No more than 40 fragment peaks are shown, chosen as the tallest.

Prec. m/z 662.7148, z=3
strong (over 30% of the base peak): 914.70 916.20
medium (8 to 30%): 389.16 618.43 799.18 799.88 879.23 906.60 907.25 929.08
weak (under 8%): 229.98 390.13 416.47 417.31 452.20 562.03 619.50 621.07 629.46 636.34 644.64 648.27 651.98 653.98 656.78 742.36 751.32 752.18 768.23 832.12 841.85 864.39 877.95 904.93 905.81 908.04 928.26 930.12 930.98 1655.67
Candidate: [TMTpro]-FVAELWK[TMTpro]DVDR
Estimated probability: 99%
Mods: a TMTpro tag on the N-terminus and a TMTpro tag on K7 | Error: -0.3 ppm | Backbone bonds with an ion: 6 of 10 | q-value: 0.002 | Protein: Myosin-10 (MYH10, P35580) | Protein positions: 614-624 | Precursor neutral mass: 1985.123 Da
Annotated peaks:
  389.16 y3
  390.13 y3 13C
  452.20 b1
  562.03 y6(2+)
  618.43 y7(2+)
  656.78 precursor-H2O(3+)
  742.36 b7(2+)
  751.32 b4
  752.18 b4 13C
  768.23 y10(2+)
  799.88 b8(2+)
  864.39 b5
  906.60 b10(2+)

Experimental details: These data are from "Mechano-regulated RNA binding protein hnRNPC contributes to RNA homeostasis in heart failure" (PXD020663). The sample was obtained from Homo sapiens. The proteins underwent trypsin digestion. Mass spectrometer: Orbitrap Fusion Lumos. Fragmentation method: CID. Low-resolution MS/MS; allow 0.5 m/z on fragment masses.